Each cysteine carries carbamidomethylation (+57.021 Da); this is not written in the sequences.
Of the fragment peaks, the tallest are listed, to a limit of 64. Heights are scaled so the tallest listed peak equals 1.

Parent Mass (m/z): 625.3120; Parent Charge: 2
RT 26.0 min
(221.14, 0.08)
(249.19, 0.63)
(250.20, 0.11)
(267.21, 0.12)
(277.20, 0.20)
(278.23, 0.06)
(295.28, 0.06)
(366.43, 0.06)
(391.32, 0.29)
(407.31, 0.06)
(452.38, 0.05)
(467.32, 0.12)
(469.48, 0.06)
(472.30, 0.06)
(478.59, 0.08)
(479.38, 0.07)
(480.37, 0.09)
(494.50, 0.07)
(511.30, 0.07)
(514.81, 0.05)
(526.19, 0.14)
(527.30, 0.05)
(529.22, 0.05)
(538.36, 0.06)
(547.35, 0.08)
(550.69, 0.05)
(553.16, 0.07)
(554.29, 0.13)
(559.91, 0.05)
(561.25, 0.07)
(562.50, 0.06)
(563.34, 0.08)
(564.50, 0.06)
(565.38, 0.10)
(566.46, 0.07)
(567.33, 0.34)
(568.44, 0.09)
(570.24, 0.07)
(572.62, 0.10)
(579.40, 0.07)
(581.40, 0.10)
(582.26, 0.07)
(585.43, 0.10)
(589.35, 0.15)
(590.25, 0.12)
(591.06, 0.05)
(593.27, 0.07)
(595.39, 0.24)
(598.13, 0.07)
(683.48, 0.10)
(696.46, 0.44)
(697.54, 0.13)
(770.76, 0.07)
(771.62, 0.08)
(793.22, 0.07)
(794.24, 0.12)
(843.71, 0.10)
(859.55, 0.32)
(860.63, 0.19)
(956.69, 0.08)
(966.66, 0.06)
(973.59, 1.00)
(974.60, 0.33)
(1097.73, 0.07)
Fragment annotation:
  267.21 y2
  366.43 y3
  480.37 y4
  567.33 y5
  696.46 y6
  859.55 y7
  973.59 y8
  277.20 b2
  391.32 b3
  554.29 b4
  683.48 b5
  249.19 a2
  568.44 y5+i
  697.54 y6+i
  860.63 y7+i
  974.60 y8+i
Interpretation: YINYESNVNK(+6.02)
How sure: confident, 99%
Mods: a heavy SILAC label on K10; Monoisotopic mass: 1248.6082 Da; Bonds covered: 7 of 9; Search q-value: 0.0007; Taxon: Saccharomyces cerevisiae

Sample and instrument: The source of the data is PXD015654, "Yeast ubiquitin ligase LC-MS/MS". Species of origin: Saccharomyces cerevisiae. Conditions of this sample: material: cells; medium: synthetic complete medium (SILAC light/heavy); time: early logarithmic phase. Protease: trypsin. Acquisition details: instrument LTQ Orbitrap Velos, fragmentation CID. Fragment masses are of low resolution, good to about 0.5 m/z.